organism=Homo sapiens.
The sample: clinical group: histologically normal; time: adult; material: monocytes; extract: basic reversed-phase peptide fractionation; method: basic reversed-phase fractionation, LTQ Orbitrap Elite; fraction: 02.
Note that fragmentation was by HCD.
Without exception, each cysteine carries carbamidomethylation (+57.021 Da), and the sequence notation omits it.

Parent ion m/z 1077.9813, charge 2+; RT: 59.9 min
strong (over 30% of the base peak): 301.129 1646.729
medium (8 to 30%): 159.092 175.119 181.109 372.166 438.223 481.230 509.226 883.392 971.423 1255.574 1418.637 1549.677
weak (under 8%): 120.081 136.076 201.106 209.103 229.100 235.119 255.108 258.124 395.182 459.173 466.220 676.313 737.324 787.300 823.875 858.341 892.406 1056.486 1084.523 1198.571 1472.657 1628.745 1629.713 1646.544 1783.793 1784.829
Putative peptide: (carb)-AWAHPMYGNILASCSYDR [confident]
Chemical formula: C94H135N27O28S2 | Calculated mass: 2153.9411 Da | Mass error: +3.2 ppm | Matched intensity: 86% | Bond coverage: 10 of 17 | Measured neutral mass: 2153.948 Da | Residues the ladder does not order: A1-W2, G8-I10, S13-D17
Marked peaks: 136.076 (immonium Y), 159.092 (immonium W), 175.119 (y1), 181.109 (int. AH-CO), 201.106 (int. PM-CO), 209.103 (int. AH), 229.100 (int. PM), 235.119 (int. HP), 258.124 (int. WA), 301.129 (b2), 372.166 (b3), 395.182 (int. WAH), 481.230 (a4), 509.226 (b4), 676.313 (b12-NH3(2+)), 737.324 (b6), 787.300 (y6), 823.875 (y14(2+)), 858.341 (y7), 883.392 (y15-H2O(2+)), 892.406 (y15(2+)), 971.423 (y8), 1255.574 (y11), 1418.637 (y12), 1549.677 (y13), 1629.713 (y14-NH3), 1646.729 (y14), 1783.793 (y15)